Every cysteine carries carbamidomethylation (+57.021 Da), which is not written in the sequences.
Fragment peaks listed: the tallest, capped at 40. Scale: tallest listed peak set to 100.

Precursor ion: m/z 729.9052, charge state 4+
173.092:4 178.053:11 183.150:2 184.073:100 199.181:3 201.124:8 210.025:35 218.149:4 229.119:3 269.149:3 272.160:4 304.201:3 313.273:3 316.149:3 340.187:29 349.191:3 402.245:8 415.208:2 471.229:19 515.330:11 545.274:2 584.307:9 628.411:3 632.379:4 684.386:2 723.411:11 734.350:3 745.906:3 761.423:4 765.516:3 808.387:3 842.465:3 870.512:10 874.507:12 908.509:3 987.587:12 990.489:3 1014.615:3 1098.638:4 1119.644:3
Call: TAVVSALEAMQQYIISLDINQLIGGLR, probability 90%
Modified residues: none
Elemental formula: C129H218N34O40S
Calculated mass: 2915.5790 Da
Backbone bonds with an ion: 9 of 26
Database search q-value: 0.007
Measured neutral mass: 2915.592 Da
Assignments:
- b2, 173.092
- b3, 272.160
- y4, 402.245
- y5, 515.330
- y6, 628.411
- b9, 842.465
- y8, 870.512
- y16^2, 908.509
- y10, 1098.638

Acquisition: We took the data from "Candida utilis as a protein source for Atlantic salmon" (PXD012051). The sample is from Salmo salar. Recorded for this sample: material: blood plasma. Proteolysis was carried out with trypsin. The mass spectrometer used for acquisition was Q Exactive.